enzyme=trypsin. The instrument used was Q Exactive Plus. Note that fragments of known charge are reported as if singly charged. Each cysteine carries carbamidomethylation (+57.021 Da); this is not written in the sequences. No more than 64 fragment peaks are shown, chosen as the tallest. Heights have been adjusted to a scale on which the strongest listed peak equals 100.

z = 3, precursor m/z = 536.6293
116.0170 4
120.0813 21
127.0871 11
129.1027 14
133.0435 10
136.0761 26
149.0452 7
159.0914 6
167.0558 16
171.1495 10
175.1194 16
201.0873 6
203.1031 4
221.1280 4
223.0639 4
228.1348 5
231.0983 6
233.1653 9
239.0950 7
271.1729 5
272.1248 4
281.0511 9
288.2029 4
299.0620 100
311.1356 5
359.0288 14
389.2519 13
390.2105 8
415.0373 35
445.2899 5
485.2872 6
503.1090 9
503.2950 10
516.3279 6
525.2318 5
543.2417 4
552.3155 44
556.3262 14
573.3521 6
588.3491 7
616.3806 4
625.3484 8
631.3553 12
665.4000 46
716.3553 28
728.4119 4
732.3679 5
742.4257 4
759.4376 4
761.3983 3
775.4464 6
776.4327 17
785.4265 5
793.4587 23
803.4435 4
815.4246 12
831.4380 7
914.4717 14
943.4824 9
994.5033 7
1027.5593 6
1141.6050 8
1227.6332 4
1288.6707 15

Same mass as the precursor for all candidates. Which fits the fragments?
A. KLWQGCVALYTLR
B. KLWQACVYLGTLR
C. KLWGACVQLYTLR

C, sequence KLWGACVQLYTLR. Matched b and y fragment ions: 7 for A, 4 for B and 11 for C.

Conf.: 99%
Assigned peaks: imm. C(cam) (133.0435), imm. Y (136.0761), imm. W (159.0914), y_1 (175.1194), y_2 (288.2029), y_3 (389.2519), b_4 (485.2872), y_4 (552.3155), b_5 (556.3262), y_5 (665.4000), b_6 (716.3553), y_6-18 (775.4464), y_6-17 (776.4327), y_6 (793.4587), b_7 (815.4246), b_8 (943.4824)